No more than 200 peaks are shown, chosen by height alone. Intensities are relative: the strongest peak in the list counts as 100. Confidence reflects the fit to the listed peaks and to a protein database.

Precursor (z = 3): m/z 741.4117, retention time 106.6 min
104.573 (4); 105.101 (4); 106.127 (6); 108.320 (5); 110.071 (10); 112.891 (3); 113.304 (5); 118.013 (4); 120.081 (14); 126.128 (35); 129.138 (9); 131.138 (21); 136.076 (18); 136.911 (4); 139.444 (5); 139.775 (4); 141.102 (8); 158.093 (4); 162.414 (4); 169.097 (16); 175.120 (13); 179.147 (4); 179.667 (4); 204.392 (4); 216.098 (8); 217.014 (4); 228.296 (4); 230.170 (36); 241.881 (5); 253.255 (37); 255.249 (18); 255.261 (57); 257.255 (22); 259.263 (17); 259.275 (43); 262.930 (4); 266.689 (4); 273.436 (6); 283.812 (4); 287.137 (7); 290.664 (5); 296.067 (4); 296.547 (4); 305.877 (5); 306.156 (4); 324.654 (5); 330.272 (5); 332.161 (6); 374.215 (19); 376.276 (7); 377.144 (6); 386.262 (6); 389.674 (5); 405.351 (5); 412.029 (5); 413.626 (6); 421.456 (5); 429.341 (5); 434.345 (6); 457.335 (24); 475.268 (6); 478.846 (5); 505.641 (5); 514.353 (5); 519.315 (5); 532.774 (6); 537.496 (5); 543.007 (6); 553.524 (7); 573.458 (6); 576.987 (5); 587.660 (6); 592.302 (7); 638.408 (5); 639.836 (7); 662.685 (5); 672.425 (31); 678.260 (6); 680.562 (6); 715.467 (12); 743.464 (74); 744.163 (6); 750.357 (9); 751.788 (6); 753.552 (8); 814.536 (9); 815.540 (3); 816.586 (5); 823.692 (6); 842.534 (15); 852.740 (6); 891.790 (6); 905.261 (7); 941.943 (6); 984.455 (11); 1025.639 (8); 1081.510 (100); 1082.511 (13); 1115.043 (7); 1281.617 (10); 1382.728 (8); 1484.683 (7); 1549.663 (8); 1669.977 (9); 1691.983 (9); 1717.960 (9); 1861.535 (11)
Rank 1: K(tmt)VTNAVVTVPAYFNDAQR
ID confidence: 0.95
Molecular formula: C97[13C]4H161N26[15N]O29
Mass error: +3.4 ppm
Residues whose order the peaks leave open: K1-V2, T3-N4, T8-V9, A11-Y12, F13-D15, A16-Q17
What each peak is:
m/z 1081.510: y9
m/z 743.464: b5
m/z 230.170: whole tag
m/z 126.128: reporter ion
m/z 672.425: b4
m/z 457.335: b2
m/z 131.138: reporter ion
m/z 374.215: y3
m/z 136.076: immonium Y
m/z 842.534: b6
m/z 120.081: immonium F
m/z 1082.511: y9 M+1
m/z 175.120: y1
m/z 715.467: a5
m/z 984.455: y8
m/z 1281.617: y11
m/z 129.138: reporter ion
m/z 814.536: a6
m/z 750.357: y6
m/z 287.137: int. TNA
m/z 377.144: int. FND
m/z 332.161: int. PAY
m/z 429.341: a2
m/z 330.272: a1
m/z 158.093: y1-17
m/z 815.540: a6 M+1

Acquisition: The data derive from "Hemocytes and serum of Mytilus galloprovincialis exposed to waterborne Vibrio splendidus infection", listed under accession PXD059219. Sample: Mytilus galloprovincialis. The sample: run type: fraction series; material: hemocytes; tmt mix: 5 control and 5 Vibrio splendidus infected pools; fraction: high pH fraction 6. The digest was prepared with trypsin. Instrument of acquisition: LTQ Orbitrap Elite.